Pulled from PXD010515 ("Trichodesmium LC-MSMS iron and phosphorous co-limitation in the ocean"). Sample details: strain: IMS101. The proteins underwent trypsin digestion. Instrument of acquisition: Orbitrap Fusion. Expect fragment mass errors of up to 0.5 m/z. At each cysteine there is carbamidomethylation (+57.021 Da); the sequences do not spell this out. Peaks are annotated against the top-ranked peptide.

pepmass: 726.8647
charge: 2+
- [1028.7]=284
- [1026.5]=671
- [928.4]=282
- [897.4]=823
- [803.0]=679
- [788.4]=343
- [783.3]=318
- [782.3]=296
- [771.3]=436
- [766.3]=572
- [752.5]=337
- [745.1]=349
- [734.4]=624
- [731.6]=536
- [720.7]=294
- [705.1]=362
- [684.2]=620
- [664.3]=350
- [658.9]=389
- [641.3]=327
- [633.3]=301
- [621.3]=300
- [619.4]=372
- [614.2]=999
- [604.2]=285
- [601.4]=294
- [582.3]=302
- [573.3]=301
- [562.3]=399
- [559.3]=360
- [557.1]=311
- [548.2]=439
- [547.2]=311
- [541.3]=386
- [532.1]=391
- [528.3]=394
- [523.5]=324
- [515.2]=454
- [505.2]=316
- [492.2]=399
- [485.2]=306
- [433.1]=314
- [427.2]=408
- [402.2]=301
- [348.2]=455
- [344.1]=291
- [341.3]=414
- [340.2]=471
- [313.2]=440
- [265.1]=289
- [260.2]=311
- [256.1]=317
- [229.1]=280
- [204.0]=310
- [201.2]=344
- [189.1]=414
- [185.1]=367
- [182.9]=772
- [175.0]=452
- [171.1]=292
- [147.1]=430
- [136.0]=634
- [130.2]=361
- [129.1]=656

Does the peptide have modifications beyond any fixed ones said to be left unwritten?
Nope.

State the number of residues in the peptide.
The peptide has 13 residues.

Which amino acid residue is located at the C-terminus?
K = lysine.

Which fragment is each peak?
147.1 y1
348.2 y3
562.3 y5
734.4 y7
897.4 y8
1026.5 y9
427.2 b4
129.1 y1-18
189.1 a2
136.0 Imm-Y

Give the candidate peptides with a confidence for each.
DTPLEYATTISNK
Estimated confidence: 99%